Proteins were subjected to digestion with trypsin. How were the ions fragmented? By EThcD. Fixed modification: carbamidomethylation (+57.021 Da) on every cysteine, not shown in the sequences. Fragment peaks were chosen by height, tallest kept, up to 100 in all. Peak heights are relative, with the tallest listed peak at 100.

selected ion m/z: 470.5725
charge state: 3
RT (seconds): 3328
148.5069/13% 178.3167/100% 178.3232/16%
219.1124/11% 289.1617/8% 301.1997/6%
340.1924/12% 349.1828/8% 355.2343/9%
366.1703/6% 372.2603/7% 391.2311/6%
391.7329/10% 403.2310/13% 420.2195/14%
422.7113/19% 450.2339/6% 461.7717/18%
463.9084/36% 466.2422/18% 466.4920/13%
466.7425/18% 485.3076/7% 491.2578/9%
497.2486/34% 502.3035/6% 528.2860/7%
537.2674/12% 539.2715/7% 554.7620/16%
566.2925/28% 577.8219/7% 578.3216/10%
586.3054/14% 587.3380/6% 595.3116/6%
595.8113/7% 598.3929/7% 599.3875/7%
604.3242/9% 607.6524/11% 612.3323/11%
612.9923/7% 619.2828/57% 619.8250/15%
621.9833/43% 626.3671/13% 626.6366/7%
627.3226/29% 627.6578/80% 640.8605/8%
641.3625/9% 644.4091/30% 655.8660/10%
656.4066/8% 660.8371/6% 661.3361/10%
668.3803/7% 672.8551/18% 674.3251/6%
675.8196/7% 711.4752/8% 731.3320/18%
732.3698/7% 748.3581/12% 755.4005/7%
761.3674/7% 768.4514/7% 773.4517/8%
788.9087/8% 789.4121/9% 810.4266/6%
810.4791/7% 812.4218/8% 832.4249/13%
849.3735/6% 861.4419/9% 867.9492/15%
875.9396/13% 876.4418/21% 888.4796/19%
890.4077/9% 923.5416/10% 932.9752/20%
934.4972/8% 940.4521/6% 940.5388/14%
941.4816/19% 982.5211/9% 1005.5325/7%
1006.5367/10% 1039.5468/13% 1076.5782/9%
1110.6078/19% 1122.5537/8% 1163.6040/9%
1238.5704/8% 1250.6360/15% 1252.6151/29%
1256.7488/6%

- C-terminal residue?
  Arginine (R)

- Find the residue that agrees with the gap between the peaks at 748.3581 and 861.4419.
  The interval measures 113.0838 and matches leucine or isoleucine (L/I), residue mass 113.0841.

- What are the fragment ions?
  403.23: y3; 566.29: y4; 340.19: y5 2+; 1122.55: z10; 731.33: b7; 366.17: b7 2+; 422.71: b8 2+; 289.16: c2; 748.36: c7; 861.44: c8; 1252.62: c11; 1005.53: y9-H2O

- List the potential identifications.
  RDDGSSLIYIDR, good, 90%